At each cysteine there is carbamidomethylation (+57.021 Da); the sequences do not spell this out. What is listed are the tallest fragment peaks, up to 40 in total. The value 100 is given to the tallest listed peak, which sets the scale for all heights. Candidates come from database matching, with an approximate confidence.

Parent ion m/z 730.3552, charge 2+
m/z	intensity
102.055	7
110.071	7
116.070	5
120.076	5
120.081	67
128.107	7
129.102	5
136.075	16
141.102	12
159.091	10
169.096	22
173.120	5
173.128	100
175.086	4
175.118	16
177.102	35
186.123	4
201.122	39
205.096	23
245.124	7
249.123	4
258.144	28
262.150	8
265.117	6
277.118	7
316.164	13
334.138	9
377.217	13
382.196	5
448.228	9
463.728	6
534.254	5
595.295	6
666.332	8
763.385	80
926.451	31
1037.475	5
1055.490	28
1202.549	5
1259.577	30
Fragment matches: 175.118 = y1 +R, 262.150 = y2 +S, 448.228 = y3 +W, 595.295 = y4 +F, 666.332 = y5 +A, 763.385 = y6 +P, 382.196 = y6^2+, 926.451 = y7 +Y, 463.728 = y7^2+, 1055.490 = y8 +E, 1202.549 = y9 +F, 1259.577 = y10 +G, 201.122 = b2 +SL, 258.144 = b3 +G, 534.254 = b5 +FE, 245.124 = y2-17, 1037.475 = y8-18, 173.128 = a2, 141.102 = internal PA-28, 169.096 = internal PA, 177.102 = internal GF-28, 205.096 = internal GF, 249.123 = internal FE-28, 277.118 = internal FE, 316.164 = internal PAF, 334.138 = internal GFE, 102.055 = imm E, 120.081 = imm F, 136.075 = imm Y, 159.091 = imm W
Peptide call: SLGFEYPAFWSR (prob. 0.99)
PTMs: none
Chemical formula: C71H94N16O18
Precursor mass error: +1.8 ppm
Share of listed intensity explained: 91%
Cleavages seen: 10 of 11
Neutral mass: 1458.696 Da

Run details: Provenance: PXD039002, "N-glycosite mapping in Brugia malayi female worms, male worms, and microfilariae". The sample was obtained from Brugia malayi. Experimental condition: material: whole worms; time: adult male; treatment: PNGase F deglycosylation in 18O water; extract: total tryptic peptides (no enrichment). Digestion was done with trypsin. Instrument of acquisition: Q Exactive.